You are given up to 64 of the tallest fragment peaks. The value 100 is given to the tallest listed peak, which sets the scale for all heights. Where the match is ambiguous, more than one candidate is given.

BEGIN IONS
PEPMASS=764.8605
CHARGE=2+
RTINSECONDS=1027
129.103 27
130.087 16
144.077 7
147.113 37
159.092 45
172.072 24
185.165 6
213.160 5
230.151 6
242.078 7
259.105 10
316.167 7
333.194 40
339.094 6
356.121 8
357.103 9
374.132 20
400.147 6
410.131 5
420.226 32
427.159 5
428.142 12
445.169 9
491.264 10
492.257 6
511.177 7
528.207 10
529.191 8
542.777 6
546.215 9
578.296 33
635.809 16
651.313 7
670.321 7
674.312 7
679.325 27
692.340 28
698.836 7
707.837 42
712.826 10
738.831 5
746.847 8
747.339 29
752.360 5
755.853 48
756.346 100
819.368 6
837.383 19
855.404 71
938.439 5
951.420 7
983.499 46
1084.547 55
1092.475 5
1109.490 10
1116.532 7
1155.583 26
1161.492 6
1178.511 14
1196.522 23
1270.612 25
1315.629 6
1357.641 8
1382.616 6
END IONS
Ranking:
1) NGSDATKYNSASWK, 99%
Mods: none | Molecular formula: C65H97N19O24 | Theoretical neutral mass: 1527.6954 Da | Error: +7.2 ppm | Bonds covered: 13 of 13 | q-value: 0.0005 | Protein match: Porin (DVU_0799, Q72DY0) | Protein positions: 212-225 | Species: Nitratidesulfovibrio vulgaris | Measured neutral mass: 1527.706 Da
Labelled peaks:
| m/z | ion |
|---|---|
| 147.113 | y1 |
| 333.194 | y2 |
| 420.226 | y3 |
| 491.264 | y4 |
| 578.296 | y5 |
| 692.340 | y6 |
| 855.404 | y7 |
| 983.499 | y8 |
| 492.257 | y8++ |
| 1084.547 | y9 |
| 542.777 | y9++ |
| 1155.583 | y10 |
| 1270.612 | y11 |
| 635.809 | y11++ |
| 1357.641 | y12 |
| 679.325 | y12++ |
| 707.837 | y13++ |
| 172.072 | b2 |
| 259.105 | b3 |
| 374.132 | b4 |
| 445.169 | b5 |
| 546.215 | b6 |
| 674.312 | b7 |
| 837.383 | b8 |
| 951.420 | b9 |
| 1109.490 | b11 |
| 1196.522 | b12 |
| 129.103 | y1-H2O |
| 130.087 | y1-NH3 |
| 316.167 | y2-NH3 |
| 670.321 | y12-H2O++ |
| 698.836 | y13-H2O++ |
| 242.078 | b3-NH3 |
| 356.121 | b4-H2O |
| 357.103 | b4-NH3 |
| 427.159 | b5-H2O |
| 428.142 | b5-NH3 |
| 528.207 | b6-H2O |
| 529.191 | b6-NH3 |
| 819.368 | b8-H2O |
| 1178.511 | b12-H2O |
| 144.077 | a2 |
| 755.853 | precursor-H2O++ |
| 756.346 | precursor-NH3++ |
| 230.151 | int TK |
| 159.092 | Imm-W |

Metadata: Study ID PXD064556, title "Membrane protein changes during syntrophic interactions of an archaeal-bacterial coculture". The study's record names Nitratidesulfovibrio vulgaris str. Hildenborough and Methanococcus maripaludis S2. Recorded for this sample: material: whole cells; medium: CCMA medium, anaerobic, 37 °C; time: stationary phase. The digest was prepared with trypsin. The instrument was Orbitrap Exploris 480, and the fragmentation method was HCD.